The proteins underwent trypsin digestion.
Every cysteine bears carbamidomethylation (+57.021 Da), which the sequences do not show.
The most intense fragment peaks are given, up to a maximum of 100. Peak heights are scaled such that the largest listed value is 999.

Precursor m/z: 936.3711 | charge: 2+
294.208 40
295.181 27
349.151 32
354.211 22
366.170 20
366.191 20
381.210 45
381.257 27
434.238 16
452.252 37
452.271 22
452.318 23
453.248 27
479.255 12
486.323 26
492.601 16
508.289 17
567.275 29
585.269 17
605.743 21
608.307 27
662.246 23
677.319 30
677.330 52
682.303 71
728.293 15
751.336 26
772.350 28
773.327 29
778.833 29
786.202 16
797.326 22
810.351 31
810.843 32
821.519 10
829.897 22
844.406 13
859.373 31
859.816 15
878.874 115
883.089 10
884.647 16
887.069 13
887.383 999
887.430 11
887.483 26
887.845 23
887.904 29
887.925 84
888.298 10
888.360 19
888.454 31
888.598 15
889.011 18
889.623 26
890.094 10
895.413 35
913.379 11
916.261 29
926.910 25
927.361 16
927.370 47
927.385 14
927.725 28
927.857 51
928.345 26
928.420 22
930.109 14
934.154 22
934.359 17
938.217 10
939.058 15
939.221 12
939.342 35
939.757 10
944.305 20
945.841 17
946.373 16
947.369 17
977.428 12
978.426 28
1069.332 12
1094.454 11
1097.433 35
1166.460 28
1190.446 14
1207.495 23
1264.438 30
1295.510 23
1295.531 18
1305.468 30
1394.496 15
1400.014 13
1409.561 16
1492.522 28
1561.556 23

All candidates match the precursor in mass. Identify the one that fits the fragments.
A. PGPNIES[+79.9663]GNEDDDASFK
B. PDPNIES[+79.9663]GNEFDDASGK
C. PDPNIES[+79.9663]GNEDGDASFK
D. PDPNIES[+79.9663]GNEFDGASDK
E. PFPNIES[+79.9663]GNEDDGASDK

It's A: PGPNIES[+79.9663]GNEDDDASFK. Compare the matched b and y ions: 13 for A, 1 for B, 5 for C, 1 for D and 1 for E.

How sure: 0.99
Fragment ions:
- b4-NH3, 349.151
- y3, 381.210
- y4-H2O, 434.238
- y4, 452.252
- b5, 479.255
- y5, 567.275
- b6, 608.307
- b7-H3PO4, 677.330
- y6, 682.303
- y7, 797.326
- y15-H3PO4 2+, 810.351
- precursor-H3PO4 2+, 887.383
- y16 2+, 887.845
- precursor-H2O 2+, 927.361
- precursor-NH3 2+, 927.857
- b9-H2O, 928.345
- b9, 946.373
- b9 13C, 947.369
- b10-H3PO4, 977.428
- y10, 1097.433
- y11-H3PO4, 1166.460
- b11, 1190.446
- b12-H3PO4, 1207.495
- y11, 1264.438
- y12-H3PO4, 1295.510
- b12, 1305.468
- b15-NH3, 1561.556